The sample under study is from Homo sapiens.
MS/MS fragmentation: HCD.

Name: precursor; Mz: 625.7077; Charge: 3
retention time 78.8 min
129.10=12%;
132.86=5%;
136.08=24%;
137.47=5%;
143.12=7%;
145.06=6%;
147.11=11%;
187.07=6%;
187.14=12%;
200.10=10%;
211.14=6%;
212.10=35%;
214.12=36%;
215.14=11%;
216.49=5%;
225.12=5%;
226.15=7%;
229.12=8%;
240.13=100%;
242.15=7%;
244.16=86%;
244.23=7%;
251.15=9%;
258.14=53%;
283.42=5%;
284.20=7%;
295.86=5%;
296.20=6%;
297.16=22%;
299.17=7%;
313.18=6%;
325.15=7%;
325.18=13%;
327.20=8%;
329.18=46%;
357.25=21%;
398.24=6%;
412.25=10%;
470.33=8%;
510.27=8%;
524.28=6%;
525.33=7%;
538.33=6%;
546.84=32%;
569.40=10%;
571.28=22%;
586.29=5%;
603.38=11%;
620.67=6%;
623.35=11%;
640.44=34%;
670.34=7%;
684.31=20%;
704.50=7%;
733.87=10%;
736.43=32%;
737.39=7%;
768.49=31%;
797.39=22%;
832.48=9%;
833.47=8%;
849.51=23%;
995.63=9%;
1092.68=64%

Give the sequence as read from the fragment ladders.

Since the precursor at m/z 625.7077 has charge 3+, its neutral mass is 1874.101 Da.

y series, read from the C-terminus, starting from water plus a proton (19.018):
y1 147.11: +128.09 = K
y2 244.16: +97.05 = P
y3 357.25: +113.09 = L/I
y4 470.33: +113.08 = L/I
y5 569.40: +99.07 = V
y6 640.44: +71.04 = A
y7 768.49: +128.05 = Q
y9 995.63: +227.14 = perhaps A + R, or L/I + N, or Q + V (order unknown)
y10 1092.68: +97.05 = P
End of the y ladder to MH+: 782.43 = an unassigned stretch

From the N-terminus, the b series, with one proton (1.007) as its origin:
b(n) 145.06: +144.05 = perhaps G + S (order unknown)
b(n) 258.14: +113.08 = L/I
b(n) 329.18: +71.04 = A
b(n) 571.28: +242.10 = perhaps N + Q (order unknown)
b(n) 670.34: +99.06 = V

Across the two ladders, b 670.34 to the complement of y 1092.68: 113.10 = L/I

These singly charged ions give only part of the sequence: [gap 144.05]LA[gap 242.10]VLP[gap 227.14]QAVLLPK. L is written for L/I.

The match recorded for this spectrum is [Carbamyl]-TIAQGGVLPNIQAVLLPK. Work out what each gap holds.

The gap of 144.05 is [Carbamyl]-T, calculated 144.053.
The gap of 242.10 is QGG, calculated 242.102.
The gap of 227.14 is NI, calculated 227.127.
The peptide's calculated mass is 1874.099 Da.

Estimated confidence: 0.99
Annotated peaks: {"y1-H2O": 129.10, "b1": 145.06, "y1": 147.11, "int AQ": 200.10, "int LP": 211.14, "int PN": 212.10, "int GGV": 214.12, "y2-H2O": 226.15, "b2-H2O": 240.13, "int IQ": 242.15, "y2": 244.16, "b2": 258.14, "int AVL": 284.20, "int QAV": 299.17, "int IAQ": 313.18, "int LPN": 325.18, "int GGVL": 327.20, "b3": 329.18, "y3": 357.25, "int IQAV": 412.25, "y4": 470.33, "int PNIQA": 524.28, "y10-NH3²⁺": 538.33, "y10²⁺": 546.84, "y5": 569.40, "b6": 571.28, "y11²⁺": 603.38, "int PNIQAV": 623.35, "y6": 640.44, "b7": 670.34, "y7": 768.49, "y9": 995.63, "y10": 1092.68}